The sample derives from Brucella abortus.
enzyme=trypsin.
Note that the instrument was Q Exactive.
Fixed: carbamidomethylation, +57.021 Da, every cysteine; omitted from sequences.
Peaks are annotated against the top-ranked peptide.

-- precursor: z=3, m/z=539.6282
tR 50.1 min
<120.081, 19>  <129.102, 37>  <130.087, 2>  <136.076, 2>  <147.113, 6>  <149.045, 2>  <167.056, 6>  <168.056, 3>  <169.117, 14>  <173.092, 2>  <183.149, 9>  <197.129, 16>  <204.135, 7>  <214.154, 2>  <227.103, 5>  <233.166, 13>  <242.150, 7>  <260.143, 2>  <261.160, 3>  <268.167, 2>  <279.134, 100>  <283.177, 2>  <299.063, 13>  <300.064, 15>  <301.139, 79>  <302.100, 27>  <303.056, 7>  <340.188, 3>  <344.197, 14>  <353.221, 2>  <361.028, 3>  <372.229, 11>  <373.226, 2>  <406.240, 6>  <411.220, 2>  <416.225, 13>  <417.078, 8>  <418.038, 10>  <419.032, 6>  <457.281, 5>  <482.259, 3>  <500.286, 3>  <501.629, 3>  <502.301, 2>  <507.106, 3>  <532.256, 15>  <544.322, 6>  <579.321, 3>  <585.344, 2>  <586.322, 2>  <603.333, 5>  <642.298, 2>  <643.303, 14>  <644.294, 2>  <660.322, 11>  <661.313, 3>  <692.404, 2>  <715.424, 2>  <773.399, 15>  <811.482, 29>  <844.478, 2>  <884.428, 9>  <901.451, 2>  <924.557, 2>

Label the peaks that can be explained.
y1-H2O	129.102
immonium F	120.081
y7	773.399
y5	532.256
y4	372.229
y8-NH3	884.428
y2	204.135
y1	147.113
b5	603.333
y1-NH3	130.087
b7	844.478
y8	901.451
y3-H2O	283.177
b2	260.143

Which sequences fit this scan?
MKPVFLQLQCAPGK (0.99)
Another precursor seems to contribute: LPPELAAIPAVKPGSR, charge 3, m/z 539.32; its peaks: y4 416.225, y5 544.322, b7 692.404, y8 811.482